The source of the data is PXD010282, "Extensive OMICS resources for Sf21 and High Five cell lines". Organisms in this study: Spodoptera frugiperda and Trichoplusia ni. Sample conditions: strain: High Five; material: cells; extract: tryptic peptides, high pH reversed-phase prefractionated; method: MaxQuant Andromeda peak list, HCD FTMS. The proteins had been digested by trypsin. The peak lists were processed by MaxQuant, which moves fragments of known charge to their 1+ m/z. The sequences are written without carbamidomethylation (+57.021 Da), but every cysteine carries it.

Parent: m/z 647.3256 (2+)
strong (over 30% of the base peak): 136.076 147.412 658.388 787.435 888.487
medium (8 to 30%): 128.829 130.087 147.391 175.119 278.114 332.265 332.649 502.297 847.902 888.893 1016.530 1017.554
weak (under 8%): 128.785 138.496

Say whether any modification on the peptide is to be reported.
No reportable modification.

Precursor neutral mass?
1292.637 Da, where the mass equals 2 times (m/z − 1.00728).

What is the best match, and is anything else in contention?
YNQTEGVVLDR
Conf.: 0.99

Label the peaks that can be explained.
y1	175.12
y4	502.30
y6	658.39
y7	787.44
y8	888.49
y9	1016.53
b2	278.11
imm(Y)	136.08

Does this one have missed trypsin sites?
No missed sites.

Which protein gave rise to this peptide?
SFRICE_013200 (SFRICE_013200, A0A2H1VA24, Spodoptera frugiperda), residues 1463 to 1473 (shared; other genes: 1).

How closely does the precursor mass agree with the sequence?
With a calculated m/z of 647.3253, the error comes to +0.4 ppm.

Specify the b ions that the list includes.
b2.